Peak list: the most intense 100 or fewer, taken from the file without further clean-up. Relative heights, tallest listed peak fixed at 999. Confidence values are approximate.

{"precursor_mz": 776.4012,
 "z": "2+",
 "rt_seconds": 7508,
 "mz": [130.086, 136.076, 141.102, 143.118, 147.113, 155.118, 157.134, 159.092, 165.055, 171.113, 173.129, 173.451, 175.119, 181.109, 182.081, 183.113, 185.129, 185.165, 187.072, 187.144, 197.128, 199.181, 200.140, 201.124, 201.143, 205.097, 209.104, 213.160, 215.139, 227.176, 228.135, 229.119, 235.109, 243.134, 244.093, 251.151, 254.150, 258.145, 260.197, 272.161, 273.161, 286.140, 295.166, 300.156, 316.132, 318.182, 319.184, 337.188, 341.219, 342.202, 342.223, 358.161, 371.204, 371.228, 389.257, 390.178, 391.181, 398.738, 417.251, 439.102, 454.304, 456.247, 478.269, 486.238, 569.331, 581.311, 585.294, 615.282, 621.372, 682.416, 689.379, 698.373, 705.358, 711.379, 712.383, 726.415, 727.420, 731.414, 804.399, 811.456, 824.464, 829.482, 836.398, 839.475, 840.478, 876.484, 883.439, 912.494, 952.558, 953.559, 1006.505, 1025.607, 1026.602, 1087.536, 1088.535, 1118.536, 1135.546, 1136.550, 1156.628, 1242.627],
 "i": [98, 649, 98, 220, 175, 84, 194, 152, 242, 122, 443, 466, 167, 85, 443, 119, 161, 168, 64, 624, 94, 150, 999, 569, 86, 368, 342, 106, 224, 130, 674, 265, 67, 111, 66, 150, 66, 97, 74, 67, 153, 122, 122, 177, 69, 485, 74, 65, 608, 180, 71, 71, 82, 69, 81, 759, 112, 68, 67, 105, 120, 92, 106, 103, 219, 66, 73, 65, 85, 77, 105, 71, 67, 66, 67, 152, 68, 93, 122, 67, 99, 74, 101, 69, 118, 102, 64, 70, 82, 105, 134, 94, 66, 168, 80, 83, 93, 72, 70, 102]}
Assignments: y1 = 182.081 | y3 = 390.178 | y6 = 705.358 | y7 = 836.398 | y9 = 1006.505 | y10 = 1135.546 | b2 = 205.097 | b3 = 318.182 | b4 = 417.251 | y2-H2O = 235.109 | a4 = 389.257 | immonium Y = 136.076 | b3 M+1 = 319.184 | y3 M+1 = 391.181 | y10 M+1 = 1136.550
Possible identities:
* FGIVEGLMTTIHAY [99%]
Mods: none; Elemental formula: C72H110N16O20S; Calculated monoisotopic mass: 1550.7803 Da; Matched intensity: 21%; Bond coverage: 8 of 13; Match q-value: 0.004; Organism: Fusobacterium nucleatum; Neutral mass: 1550.788 Da; Termini: one end was not made by the enzyme

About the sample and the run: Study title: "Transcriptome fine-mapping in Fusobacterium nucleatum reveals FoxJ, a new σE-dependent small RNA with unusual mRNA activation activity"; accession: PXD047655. Species sampled: Fusobacterium nucleatum subsp. nucleatum ATCC 23726. Recorded for this sample: strain: ATCC 23726; material: cells; genome: NZ_CP028109.1. The proteins were cleaved with trypsin. MS/MS on Orbitrap Fusion, fragmentation by HCD.